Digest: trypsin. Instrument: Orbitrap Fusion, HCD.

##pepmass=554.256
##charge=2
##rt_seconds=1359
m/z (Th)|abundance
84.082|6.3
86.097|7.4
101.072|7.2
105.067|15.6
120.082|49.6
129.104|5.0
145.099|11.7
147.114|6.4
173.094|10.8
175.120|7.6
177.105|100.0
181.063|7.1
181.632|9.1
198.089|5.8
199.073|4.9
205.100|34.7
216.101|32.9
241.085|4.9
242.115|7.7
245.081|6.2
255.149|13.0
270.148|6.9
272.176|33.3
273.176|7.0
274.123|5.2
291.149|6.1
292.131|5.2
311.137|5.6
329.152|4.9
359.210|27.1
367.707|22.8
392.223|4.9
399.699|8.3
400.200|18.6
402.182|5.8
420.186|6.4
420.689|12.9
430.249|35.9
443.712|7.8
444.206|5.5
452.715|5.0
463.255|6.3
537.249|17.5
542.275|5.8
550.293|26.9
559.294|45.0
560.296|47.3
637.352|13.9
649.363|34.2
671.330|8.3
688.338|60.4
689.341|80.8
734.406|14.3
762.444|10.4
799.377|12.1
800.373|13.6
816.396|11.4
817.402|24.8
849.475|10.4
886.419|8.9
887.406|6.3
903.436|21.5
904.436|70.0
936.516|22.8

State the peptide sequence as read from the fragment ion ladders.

Precursor: m/z 554.256; charge: 2+; neutral mass: 1106.497 Da.

Beginning at water plus a proton (19.018), read the y ions from the C-terminus:
y1 175.120: +156.102 = R
y2 272.176: +97.056 = P
y3 359.210: +87.034 = S
y4 430.249: +71.039 = A
y5 559.294: +129.045 = E
y6 688.338: +129.044 = E
y7 816.396: +128.058 = Q
y8 903.436: +87.040 = S
From the last y ion up to MH+: 204.07 = possibly C + T, or G + M(+15.99) (order not shown)

b series, reading in from the N-terminus, initial value a proton (1.007):
b2 205.100: +204.093 = possibly F + G (order not shown)
b3 292.131: +87.031 = S

So far the sequence reads [gap 204.093]SQEEASPR, with masses in place of the unread parts.

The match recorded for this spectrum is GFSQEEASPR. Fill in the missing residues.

- GF: calculated 204.090, observed 204.093
Total: 1106.499 Da calculated, 1106.497 Da from the precursor.

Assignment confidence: high, 99%
Assigned peaks: a2 at 177.105, y6 at 688.338, imm. F at 120.082, y5 at 559.294, y4 at 430.249, b2 at 205.100, y2 at 272.176, y3 at 359.210, y8 at 903.436, y2-NH3 at 255.149, y7-NH3 at 799.377, y7 at 816.396, y7-H2O²⁺ at 399.699, y8-NH3²⁺ at 443.712, y1 at 175.120, imm. Q at 101.072, b4-H2O at 402.182, b3 at 292.131, b3-H2O at 274.123